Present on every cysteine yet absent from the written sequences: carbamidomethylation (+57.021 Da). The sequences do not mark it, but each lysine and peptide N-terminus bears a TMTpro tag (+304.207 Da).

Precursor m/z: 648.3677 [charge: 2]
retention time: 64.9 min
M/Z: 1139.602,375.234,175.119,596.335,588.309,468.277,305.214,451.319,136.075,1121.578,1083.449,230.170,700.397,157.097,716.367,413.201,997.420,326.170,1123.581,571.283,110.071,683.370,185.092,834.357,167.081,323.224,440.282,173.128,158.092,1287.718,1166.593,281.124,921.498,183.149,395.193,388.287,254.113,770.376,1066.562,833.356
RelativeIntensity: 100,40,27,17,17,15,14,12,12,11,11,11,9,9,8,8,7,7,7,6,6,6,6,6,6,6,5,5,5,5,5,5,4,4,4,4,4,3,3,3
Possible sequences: {"YQPIDSIR": "98%"}
Modified residues: only the fixed ones; Chemical formula: C52[13C]7H95N13[15N]2O17; Theoretical neutral mass: 1294.7206 Da; Precursor mass error: +0.2 ppm; Matched intensity: 38%; Bond coverage: 4 of 7; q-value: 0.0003; Neutral mass: 1294.721 Da; Stretches of unproven order: P3-D5, S6-I7
Labelled peaks:
175.119 y1
375.234 y3
700.397 y6
468.277 b1
596.335 b2
921.498 b5
158.092 y1-NH3
683.370 y6-NH3
440.282 a1
326.170 internal-PID
413.201 internal-PIDS
136.075 immonium Y
305.214 cleaved tag

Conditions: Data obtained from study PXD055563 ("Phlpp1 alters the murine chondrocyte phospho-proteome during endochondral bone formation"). Species sampled: Mus musculus. Sample conditions: material: chondrocytes; extract: total protein (unenriched); fraction: 01. Digestion protease: trypsin. Spectra from Orbitrap Fusion Lumos.